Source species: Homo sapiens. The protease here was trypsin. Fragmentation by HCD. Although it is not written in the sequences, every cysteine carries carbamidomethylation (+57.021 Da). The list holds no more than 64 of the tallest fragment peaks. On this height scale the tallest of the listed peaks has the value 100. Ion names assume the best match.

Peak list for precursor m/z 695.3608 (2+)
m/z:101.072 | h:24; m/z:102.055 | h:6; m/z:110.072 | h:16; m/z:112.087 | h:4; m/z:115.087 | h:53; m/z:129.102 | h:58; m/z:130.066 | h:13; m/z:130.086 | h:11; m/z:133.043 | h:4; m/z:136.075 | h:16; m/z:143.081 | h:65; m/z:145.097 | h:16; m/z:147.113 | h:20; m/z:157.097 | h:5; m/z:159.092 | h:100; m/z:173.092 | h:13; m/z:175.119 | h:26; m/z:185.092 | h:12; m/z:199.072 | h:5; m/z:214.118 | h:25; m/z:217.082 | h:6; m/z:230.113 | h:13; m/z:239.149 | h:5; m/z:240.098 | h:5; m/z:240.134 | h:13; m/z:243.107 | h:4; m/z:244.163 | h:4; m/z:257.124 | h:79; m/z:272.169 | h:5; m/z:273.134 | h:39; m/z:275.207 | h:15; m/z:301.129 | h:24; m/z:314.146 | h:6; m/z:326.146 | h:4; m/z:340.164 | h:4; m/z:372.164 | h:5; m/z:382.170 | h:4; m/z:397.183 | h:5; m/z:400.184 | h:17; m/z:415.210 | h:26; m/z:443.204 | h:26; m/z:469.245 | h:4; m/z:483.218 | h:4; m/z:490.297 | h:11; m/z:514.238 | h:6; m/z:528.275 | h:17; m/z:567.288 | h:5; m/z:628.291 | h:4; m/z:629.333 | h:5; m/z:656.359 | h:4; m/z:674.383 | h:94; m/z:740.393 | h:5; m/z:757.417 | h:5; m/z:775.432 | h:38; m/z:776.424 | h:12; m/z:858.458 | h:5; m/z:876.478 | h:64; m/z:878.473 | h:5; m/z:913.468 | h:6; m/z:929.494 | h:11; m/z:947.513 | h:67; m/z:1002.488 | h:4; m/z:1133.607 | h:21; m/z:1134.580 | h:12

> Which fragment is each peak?
101.07 immonium Q, 115.09 a1, 129.10 y1-H2O, 130.09 y1-NH3, 143.08 b1, 145.10 internal-AT-CO, 147.11 y1, 157.10 internal-PS-CO, 159.09 immonium W, 173.09 internal-AT, 185.09 internal-PS, 240.10 b2-NH3, 257.12 b2, 273.13 internal-NW-CO, 275.21 y2, 301.13 internal-NW, 372.16 internal-NWA, 400.18 internal-PSSQ, 415.21 a3, 443.20 b3, 490.30 y4, 514.24 b4, 528.28 internal-PSSQK, 674.38 y6, 757.42 y7-H2O, 775.43 y7, 876.48 y8, 947.51 y9

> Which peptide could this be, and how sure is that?
1. (carb)-VNWATTPSSQKK - 99%

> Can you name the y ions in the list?
y1, y2, y4, y6, y7, y8 and y9.

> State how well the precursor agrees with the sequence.
We calculate m/z 695.3597, so the error is +1.6 ppm.

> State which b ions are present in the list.
b1, b2, b3 and b4.

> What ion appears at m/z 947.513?
The ion y9 gives the peak at m/z 947.513; it corresponds to the last 9 residues (ATTPSSQKK), charge 1+.